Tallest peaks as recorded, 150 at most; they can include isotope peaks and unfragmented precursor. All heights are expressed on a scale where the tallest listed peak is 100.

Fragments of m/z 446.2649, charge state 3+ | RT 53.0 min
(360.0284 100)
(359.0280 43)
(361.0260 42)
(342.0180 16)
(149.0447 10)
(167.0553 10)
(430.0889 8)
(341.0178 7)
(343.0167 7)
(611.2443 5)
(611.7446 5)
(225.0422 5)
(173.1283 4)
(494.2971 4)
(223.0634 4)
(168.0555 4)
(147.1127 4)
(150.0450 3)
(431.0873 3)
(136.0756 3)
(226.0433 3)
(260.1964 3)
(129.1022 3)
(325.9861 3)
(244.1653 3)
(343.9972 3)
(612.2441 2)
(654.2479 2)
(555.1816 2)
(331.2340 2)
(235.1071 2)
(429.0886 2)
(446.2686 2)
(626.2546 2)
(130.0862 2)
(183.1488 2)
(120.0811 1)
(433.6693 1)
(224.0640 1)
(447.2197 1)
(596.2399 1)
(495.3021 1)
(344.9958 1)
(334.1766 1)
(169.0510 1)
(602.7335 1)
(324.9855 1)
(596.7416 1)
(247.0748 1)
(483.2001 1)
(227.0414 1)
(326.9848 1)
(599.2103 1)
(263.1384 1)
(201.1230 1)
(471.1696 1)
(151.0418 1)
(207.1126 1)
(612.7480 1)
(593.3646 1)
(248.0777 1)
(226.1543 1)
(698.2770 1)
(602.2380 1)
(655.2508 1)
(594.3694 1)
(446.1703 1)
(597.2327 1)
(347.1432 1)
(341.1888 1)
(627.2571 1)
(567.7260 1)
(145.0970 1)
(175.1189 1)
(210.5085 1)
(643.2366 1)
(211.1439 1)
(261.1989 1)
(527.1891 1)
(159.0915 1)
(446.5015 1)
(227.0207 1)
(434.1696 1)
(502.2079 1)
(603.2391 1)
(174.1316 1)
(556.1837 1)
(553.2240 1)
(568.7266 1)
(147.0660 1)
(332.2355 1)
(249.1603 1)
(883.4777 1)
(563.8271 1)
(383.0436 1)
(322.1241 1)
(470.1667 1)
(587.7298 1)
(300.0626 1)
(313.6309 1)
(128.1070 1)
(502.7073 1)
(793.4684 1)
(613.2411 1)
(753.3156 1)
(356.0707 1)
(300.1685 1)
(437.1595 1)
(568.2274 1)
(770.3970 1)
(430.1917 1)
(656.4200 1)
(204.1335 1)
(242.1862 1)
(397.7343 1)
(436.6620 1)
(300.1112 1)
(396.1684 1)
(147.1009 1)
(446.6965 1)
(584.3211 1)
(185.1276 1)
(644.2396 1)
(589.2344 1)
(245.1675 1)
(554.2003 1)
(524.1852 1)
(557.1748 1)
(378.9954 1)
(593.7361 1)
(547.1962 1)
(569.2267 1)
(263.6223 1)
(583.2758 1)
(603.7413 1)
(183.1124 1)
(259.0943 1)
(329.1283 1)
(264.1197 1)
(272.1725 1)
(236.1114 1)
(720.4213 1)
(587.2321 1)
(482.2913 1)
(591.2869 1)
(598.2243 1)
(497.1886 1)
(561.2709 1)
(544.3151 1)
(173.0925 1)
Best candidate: no confident match

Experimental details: Sample species: Homo sapiens. Sample details: strain: HBMEC (human brain microvascular endothelial cells). The enzyme used for digestion was trypsin. Instrument used: Q Exactive HF. Fragmentation used: HCD.